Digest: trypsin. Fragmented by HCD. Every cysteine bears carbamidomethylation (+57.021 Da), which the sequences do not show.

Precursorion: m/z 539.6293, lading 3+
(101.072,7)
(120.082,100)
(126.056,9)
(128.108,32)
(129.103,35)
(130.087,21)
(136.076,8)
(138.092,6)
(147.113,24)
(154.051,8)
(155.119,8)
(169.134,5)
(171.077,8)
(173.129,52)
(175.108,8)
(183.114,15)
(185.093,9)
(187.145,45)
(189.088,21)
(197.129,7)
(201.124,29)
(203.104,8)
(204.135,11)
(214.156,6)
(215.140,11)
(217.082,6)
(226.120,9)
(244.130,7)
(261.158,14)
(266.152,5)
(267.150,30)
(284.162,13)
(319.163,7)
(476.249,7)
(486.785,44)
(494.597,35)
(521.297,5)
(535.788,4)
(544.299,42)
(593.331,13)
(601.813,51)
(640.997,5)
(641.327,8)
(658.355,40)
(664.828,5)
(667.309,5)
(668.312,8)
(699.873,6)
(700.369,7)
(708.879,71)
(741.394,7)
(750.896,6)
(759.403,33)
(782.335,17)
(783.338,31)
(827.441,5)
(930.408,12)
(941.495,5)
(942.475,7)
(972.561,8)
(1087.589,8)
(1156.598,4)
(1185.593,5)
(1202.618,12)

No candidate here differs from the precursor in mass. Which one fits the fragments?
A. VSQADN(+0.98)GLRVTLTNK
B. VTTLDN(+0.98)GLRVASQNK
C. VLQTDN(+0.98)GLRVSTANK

B, sequence VTTLDN(+0.98)GLRVASQNK.

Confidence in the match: 0.99
Fragment annotation: 147.113 -> y1, 261.158 -> y2, 476.249 -> y4, 972.561 -> y9, 486.785 -> y9++, 1087.589 -> y10, 544.299 -> y10++, 1202.618 -> y11, 601.813 -> y11++, 658.355 -> y12++, 708.879 -> y13++, 759.403 -> y14++, 201.124 -> b2, 129.103 -> y1-H2O, 130.087 -> y1-NH3, 244.130 -> y2-NH3, 1185.593 -> y11-NH3, 699.873 -> y13-H2O++, 700.369 -> y13-NH3++, 750.896 -> y14-NH3++, 183.114 -> b2-H2O, 284.162 -> b3-H2O, 173.129 -> a2, 175.108 -> int(TT-CO), 185.093 -> int(TT-H2O), 187.145 -> int(TL-CO), 197.129 -> int(TL-H2O), 203.104 -> int(TT), 215.140 -> int(TL), 101.072 -> immonium Q